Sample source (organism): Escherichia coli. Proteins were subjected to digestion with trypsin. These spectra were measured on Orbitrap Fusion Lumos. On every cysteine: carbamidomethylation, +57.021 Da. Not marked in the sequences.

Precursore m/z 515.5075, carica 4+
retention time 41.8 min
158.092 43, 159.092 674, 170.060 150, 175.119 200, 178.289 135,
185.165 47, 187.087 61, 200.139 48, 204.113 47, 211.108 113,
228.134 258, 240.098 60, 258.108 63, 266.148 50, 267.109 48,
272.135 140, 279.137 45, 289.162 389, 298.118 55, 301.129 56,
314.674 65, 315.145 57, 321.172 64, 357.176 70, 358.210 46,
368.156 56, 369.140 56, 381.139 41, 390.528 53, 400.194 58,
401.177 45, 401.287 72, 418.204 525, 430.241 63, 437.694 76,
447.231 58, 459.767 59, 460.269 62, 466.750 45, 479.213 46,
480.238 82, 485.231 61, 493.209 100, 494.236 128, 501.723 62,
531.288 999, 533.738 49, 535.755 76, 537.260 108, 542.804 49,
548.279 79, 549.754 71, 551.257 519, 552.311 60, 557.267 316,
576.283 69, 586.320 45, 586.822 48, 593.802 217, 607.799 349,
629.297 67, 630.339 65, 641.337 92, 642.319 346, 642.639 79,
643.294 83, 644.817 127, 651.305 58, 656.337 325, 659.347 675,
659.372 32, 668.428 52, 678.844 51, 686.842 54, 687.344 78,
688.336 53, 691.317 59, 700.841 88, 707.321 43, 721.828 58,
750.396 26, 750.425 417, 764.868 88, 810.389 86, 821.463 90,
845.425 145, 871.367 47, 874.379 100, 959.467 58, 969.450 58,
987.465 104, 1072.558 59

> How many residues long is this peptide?
It contains 16 residues.

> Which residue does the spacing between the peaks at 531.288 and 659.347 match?
The match is glutamine (Q): gap 128.059, residue mass 128.059.

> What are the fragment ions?
175.119 [y1 +R], 289.162 [y2 +N], 418.204 [y3 +E], 531.288 [y4 +L], 266.148 [y4^2], 659.347 [y5 +Q], 845.425 [y6 +W], 1072.558 [y8 +NL], 228.134 [b2 +VQ], 357.176 [b3 +E], 485.231 [b4 +Q], 987.465 [b8], 494.236 [b8^2], 551.257 [b9^2 +N], 607.799 [b10^2 +L], 700.841 [b11^2 +W], 764.868 [b12^2 +Q], 158.092 [y1-NH3], 272.135 [y2-NH3], 400.194 [y3-H2O], 401.177 [y3-NH3], 641.337 [y5-H2O], 642.319 [y5-NH3], 321.172 [y5-H2O^2], 211.108 [b2-NH3], 969.450 [b8-H2O], 200.139 [a2], 959.467 [a8], 240.098 [internal QE-H2O], 258.108 [internal QE], 315.145 [internal WQ], 557.267 [internal WQLE], 159.092 [imm. W]

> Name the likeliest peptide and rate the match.
VQEQLDHHNLWQLENR
How sure: confident
Alternative assignments: none

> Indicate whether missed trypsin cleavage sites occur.
None were missed.

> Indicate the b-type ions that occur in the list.
b2, b3, b4, b8, b9, b10, b11 and b12.

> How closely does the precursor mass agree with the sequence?
theoretical_mz=515.5081; error=-1.1 ppm.

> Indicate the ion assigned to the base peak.
Ion y4 is the peak at m/z 531.288: the last 4 residues (LENR), charge 1+.